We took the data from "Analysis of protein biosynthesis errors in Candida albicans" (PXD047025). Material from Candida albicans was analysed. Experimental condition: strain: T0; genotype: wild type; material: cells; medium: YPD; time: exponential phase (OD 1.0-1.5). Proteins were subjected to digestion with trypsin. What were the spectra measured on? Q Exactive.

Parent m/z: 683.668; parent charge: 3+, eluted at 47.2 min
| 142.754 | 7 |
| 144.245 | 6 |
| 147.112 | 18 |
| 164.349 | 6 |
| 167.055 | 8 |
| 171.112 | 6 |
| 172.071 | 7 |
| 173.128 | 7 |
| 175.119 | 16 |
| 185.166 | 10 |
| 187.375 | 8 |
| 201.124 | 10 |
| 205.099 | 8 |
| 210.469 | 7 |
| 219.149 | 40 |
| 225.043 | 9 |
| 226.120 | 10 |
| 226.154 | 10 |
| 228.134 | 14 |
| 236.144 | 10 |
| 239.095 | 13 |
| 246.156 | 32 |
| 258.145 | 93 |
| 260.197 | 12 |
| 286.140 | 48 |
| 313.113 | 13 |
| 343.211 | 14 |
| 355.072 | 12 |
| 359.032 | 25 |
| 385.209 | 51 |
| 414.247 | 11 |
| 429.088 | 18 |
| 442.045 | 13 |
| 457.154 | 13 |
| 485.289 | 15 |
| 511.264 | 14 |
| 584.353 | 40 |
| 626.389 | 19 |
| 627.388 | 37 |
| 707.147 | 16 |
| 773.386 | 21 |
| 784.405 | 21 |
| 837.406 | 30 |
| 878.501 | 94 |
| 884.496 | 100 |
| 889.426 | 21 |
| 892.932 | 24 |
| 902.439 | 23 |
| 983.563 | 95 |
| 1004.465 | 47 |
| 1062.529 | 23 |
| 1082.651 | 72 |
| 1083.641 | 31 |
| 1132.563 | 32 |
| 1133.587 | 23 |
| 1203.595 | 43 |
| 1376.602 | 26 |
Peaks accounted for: 175.119 is y1 +R | 246.156 is y2 +A | 889.426 is y8 | 1004.465 is y9 +D | 1132.563 is y10 +K | 1203.595 is y11 +A | 837.406 is y16++ | 892.932 is y17-H2O++ | 219.149 is a2
Proposed peptide: VFEEGNAVAKDAQESLDAR - 0.90
Mods: none
Explained intensity: 20%
Bond coverage: 7 of 18
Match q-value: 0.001
Protein: Mitochondrial intermembrane space import and assembly protein 40 (MIA40, O94030)
Residues: 72-90
Organism: Candida albicans
Neutral mass: 2047.982 Da
Order taken from the database: V1-E3, E4-V8, A12-D17